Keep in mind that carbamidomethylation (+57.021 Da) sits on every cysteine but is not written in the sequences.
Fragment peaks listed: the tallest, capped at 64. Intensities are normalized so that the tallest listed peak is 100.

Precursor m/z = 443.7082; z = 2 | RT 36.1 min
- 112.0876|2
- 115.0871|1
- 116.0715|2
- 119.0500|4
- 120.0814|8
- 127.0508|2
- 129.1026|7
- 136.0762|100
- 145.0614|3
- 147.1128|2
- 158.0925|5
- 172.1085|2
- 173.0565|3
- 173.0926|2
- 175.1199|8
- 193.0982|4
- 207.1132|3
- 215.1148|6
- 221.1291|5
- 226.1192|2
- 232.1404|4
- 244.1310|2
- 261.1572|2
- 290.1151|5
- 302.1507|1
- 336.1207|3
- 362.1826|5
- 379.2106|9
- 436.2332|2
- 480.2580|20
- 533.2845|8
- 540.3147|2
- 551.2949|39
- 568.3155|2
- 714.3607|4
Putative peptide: DGYATFGR - 99%
Modifications: none | Elemental formula: C39H55N11O13 | Calculated monoisotopic mass: 885.3981 Da | Mass error: +4.2 ppm | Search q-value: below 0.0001 | Protein match: NAD nucleotidase (nadN, A0AAE6ISJ6) | Residues: 544-551
Interpreted peaks: immonium R-NH3 112.09; immonium F 120.08; immonium Y 136.08; a2 145.06; y1-NH3 158.09; b2 173.06; internal AT 173.09; y1 175.12; y2-NH3 215.11; y2 232.14; b3 336.12; y3-NH3 362.18; y3 379.21; y4 480.26; y5-H2O 533.28; y5 551.29; y6 714.36

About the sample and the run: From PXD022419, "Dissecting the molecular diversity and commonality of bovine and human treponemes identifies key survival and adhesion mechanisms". Sample conditions: material: cell pellet. The digest was prepared with trypsin. MS/MS acquired on Q Exactive.